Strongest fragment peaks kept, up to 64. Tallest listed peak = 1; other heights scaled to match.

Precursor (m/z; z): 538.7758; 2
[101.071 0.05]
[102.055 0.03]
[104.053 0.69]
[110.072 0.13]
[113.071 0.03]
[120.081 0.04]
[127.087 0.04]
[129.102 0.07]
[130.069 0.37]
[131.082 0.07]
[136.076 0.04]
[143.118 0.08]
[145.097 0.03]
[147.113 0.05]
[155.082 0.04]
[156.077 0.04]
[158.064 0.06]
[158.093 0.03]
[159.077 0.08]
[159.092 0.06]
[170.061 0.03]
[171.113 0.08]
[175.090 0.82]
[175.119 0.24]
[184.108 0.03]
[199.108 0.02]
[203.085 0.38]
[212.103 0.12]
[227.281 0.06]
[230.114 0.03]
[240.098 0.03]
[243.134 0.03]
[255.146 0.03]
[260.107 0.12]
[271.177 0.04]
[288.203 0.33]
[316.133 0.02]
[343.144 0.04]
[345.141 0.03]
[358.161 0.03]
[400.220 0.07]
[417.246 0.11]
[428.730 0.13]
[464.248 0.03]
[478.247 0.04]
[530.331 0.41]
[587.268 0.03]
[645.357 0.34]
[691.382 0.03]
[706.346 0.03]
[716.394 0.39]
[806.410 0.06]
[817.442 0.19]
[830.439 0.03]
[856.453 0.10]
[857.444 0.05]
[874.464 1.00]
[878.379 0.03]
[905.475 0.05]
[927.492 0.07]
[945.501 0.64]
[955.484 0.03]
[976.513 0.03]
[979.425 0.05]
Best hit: MAGTADIEIR 99%
Chemical formula: C44H77N13O16S
Precursor mass error: +3.6 ppm
Cleavages seen: 9 of 9
Precursor neutral mass: 1075.537 Da
Residues whose order the peaks leave open: none
Interpreted peaks:
imm. E	102.055
imm. M	104.053
internal GT-CO	131.082
y1-NH3	158.093
internal GT	159.077
a2	175.090
y1	175.119
b2	203.085
internal AGT-H2O	212.103
internal AGT	230.114
internal IE	243.134
b3	260.107
y2-NH3	271.177
y2	288.203
b4-H2O	343.144
internal GTAD	345.141
internal DIE	358.161
y3-NH3	400.220
y3	417.246
y8-H2O²⁺	428.730
y9-H2O²⁺	464.248
y4	530.331
y5	645.357
y6	716.394
y7	817.442
y8-H2O	856.453
y8-NH3	857.444
y8	874.464
y9-H2O	927.492
y9	945.501

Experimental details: The digest was prepared with trypsin. MS2 fragmentation method: HCD.